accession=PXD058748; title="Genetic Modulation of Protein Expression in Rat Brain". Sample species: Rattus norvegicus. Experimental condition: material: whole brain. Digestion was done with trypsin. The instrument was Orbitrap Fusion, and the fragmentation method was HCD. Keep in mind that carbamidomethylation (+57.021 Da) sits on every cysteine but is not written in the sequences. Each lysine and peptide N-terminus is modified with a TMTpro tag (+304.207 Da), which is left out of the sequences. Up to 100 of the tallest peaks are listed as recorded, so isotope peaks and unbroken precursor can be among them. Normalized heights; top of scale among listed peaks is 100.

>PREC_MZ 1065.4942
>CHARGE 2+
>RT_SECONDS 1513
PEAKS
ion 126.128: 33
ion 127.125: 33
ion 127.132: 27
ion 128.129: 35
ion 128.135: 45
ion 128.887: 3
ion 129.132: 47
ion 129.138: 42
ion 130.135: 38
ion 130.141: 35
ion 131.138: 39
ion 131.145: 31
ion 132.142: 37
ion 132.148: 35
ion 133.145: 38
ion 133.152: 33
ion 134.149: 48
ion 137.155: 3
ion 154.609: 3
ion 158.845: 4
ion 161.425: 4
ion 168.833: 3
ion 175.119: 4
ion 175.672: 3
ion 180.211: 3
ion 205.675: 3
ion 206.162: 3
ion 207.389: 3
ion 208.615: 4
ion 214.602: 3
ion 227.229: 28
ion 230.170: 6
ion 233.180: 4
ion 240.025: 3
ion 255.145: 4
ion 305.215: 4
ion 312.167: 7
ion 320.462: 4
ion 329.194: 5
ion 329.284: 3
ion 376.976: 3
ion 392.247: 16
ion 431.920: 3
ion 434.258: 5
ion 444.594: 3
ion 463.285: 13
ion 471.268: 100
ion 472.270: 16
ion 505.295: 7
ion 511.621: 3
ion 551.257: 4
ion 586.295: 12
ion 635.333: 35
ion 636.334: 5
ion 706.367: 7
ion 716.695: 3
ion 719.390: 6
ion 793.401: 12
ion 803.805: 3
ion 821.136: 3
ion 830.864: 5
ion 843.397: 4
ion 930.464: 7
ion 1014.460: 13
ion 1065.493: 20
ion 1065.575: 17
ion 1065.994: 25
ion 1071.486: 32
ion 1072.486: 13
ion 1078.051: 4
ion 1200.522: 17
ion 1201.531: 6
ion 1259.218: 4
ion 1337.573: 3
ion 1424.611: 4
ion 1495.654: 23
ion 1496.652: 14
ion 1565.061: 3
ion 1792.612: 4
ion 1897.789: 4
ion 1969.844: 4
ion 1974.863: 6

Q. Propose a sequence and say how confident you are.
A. SAGDASHEGGGGGAEDAAGPR [near certain]

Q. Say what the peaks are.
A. 126.128 is reporter | 127.125 is reporter | 127.132 is reporter | 128.129 is reporter | 128.135 is reporter | 129.132 is reporter | 129.138 is reporter | 130.135 is reporter | 130.141 is reporter | 131.138 is reporter | 131.145 is reporter | 132.142 is reporter | 132.148 is reporter | 133.145 is reporter | 133.152 is reporter | 134.149 is reporter | 175.119 is y1 | 255.145 is y2-NH3 | 305.215 is intact tag | 312.167 is y3-NH3 | 329.194 is y3 | 392.247 is b1 | 463.285 is b2 | 471.268 is y5 | 472.270 is y5 13C | 586.295 is y6 | 635.333 is b4 | 636.334 is b4 13C | 706.367 is b5 | 793.401 is b6 | 843.397 is y9 | 930.464 is b7 | 1014.460 is y12 | 1065.493 is p^2 | 1065.994 is p^2 13C | 1071.486 is y13 | 1072.486 is y13 13C | 1200.522 is y14 | 1201.531 is y14 13C | 1337.573 is y15 | 1424.611 is y16 | 1495.654 is y17 | 1496.652 is y17 13C

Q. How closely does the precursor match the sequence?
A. Computed m/z 1065.4920, giving +2.1 ppm error.

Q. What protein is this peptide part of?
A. Formin 2 (Fmn2, A0A8I6AUE2), residues 11 to 31.

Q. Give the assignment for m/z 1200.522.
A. m/z 1200.522 is labelled y14, which refers to the last 14 residues (EGGGGGAEDAAGPR), charge 1+.